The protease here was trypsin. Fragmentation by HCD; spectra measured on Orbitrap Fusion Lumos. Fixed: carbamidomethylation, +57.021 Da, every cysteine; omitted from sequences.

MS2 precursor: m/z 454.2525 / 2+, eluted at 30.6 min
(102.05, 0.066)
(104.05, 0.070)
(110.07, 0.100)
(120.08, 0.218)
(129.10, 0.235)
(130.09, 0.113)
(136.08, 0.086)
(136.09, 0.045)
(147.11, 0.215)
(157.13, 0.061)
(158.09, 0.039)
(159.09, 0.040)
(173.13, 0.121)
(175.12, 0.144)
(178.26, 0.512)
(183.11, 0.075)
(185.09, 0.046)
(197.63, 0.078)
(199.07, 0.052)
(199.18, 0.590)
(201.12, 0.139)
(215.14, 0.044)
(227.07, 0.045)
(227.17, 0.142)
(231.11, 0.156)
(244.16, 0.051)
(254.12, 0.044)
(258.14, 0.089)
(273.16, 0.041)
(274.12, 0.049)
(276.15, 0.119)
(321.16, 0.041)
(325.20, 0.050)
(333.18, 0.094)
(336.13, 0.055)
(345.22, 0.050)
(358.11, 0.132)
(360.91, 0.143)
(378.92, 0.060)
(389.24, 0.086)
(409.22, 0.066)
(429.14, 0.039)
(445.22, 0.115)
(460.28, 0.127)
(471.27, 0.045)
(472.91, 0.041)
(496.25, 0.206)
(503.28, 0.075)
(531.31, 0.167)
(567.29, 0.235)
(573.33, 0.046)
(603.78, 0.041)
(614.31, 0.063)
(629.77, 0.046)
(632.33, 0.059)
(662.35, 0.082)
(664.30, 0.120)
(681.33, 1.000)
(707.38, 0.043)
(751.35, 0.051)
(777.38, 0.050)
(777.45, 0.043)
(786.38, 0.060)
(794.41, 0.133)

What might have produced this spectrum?
LLNASAYR
Confidence: 0.99

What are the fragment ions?
681.33 is y6 | 199.18 is a2 | 567.29 is y5 | 496.25 is y4 | 175.12 is y1 | 227.17 is b2 | 794.41 is y7 | 664.30 is y6-NH3 | 136.08 is Imm-Y | 409.22 is y3 | 777.38 is y7-NH3 | 321.16 is y2-NH3 | 158.09 is y1-NH3
Likely co-fragmented peptide: EDMAALEK/2 at m/z 453.71, with 147.11 is y1 | 276.15 is y2 | 389.24 is y3 | 460.28 is y4 | 531.31 is y5 | 662.35 is y6